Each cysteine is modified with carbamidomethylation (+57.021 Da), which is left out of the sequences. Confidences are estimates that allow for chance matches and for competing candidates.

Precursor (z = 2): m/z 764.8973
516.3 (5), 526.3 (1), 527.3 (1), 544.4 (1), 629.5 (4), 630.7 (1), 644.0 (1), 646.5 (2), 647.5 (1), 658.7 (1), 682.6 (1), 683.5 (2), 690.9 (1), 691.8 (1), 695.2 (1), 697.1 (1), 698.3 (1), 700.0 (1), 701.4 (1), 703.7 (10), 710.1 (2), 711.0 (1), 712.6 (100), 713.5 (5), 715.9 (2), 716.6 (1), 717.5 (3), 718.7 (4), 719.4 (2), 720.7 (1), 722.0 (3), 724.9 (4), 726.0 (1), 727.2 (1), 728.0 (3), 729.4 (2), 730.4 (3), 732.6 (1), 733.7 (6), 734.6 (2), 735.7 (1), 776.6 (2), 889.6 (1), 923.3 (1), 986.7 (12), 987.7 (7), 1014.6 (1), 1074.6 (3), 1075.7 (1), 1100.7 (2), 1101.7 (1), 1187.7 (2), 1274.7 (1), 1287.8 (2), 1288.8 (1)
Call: LQNVSGNVAGDWIR
Posterior probability: 0.90
Formula: C66H105N21O21
Calculated monoisotopic mass: 1527.7794 Da
Matched intensity: 9%
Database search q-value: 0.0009
Interpreted peaks: 713.5: b7, 629.5: y5-NH3, 717.5: y6, 1074.6: y10, 646.5: y5, 1075.7: y10 isotope, 647.5: y5 isotope, 630.7: y5-NH3 isotope

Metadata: Species sampled: Arabidopsis thaliana. Proteins were subjected to digestion with trypsin. Spectra were acquired by CID fragmentation; the instrument was LTQ Orbitrap Velos. The fragment scans are low resolution (about ±0.5 m/z).